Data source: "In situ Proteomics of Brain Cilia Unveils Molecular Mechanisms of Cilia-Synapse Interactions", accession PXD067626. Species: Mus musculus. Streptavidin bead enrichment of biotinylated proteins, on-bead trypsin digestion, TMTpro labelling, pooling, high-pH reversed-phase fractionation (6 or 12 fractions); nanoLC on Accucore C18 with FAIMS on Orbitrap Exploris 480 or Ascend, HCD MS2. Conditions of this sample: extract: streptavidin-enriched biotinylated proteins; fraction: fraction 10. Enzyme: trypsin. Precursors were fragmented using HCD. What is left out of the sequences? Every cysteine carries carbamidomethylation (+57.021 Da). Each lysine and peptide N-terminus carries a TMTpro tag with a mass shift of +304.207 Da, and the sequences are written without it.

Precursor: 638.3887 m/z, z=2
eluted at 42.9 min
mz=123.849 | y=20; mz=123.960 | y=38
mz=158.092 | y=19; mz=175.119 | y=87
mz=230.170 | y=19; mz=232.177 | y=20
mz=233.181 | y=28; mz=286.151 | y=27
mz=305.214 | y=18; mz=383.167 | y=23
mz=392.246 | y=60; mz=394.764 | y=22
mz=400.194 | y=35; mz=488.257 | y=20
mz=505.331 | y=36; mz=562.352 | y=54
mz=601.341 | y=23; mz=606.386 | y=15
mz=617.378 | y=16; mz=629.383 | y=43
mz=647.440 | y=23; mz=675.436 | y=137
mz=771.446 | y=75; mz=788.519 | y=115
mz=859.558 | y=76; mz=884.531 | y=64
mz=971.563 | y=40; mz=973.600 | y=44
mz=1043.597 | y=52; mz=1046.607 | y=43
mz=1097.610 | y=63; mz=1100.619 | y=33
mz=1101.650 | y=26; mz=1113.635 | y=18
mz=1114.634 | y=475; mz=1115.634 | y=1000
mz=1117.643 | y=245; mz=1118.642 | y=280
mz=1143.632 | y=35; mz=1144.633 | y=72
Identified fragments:
175.119 y1
488.257 y4
601.341 y5
771.446 y7
884.531 y8
392.246 b1
505.331 b2
562.352 b3
675.436 b4
788.519 b5
859.558 b6
973.600 b7
1101.650 b8
158.092 y1-NH3
286.151 y2-NH3
400.194 y3-NH3
647.440 a4
629.383 prec-H2O 2+
305.214 cleaved tag
Sequence: SLGLLANQR - 0.99
Modifications: only the fixed ones; Chemical formula: C49[13C]7H99N15[15N]2O16; Precursor mass error: -0.2 ppm; Matched intensity: 28%; Backbone bonds with an ion: 8 of 8; Taxon: Mus musculus; Residues whose order the peaks leave open: none